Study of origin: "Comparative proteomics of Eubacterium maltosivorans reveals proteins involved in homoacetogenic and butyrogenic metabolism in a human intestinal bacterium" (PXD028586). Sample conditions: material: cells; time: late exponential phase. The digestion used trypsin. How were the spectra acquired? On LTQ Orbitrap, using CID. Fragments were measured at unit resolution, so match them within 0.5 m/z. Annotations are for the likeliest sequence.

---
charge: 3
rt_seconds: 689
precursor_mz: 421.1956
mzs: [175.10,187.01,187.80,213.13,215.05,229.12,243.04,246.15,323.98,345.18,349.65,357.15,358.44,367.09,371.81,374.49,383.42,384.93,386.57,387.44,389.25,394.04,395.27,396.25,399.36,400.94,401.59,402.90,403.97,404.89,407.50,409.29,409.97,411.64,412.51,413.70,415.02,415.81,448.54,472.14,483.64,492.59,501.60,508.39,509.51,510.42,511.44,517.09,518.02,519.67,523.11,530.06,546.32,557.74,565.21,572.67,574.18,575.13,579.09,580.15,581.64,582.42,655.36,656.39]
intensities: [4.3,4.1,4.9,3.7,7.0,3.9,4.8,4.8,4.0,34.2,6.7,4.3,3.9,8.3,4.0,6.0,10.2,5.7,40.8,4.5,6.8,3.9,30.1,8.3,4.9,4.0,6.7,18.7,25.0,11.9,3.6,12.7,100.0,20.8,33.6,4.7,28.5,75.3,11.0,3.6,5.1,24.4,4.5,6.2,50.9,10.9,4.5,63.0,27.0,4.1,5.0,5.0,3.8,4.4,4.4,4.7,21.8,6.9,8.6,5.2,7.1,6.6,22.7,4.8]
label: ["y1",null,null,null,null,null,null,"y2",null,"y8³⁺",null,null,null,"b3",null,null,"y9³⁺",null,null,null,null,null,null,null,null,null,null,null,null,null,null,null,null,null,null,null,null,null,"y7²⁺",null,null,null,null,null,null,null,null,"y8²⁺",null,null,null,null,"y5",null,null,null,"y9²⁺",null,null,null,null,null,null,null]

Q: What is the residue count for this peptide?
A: It has 10 residues.

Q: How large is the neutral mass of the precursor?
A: That works out to 1260.565 Da: (m/z − 1.00728) × 3.

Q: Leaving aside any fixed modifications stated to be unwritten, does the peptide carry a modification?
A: No reportable modification.

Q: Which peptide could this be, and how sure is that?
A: NDHYWGDKAR, 0.99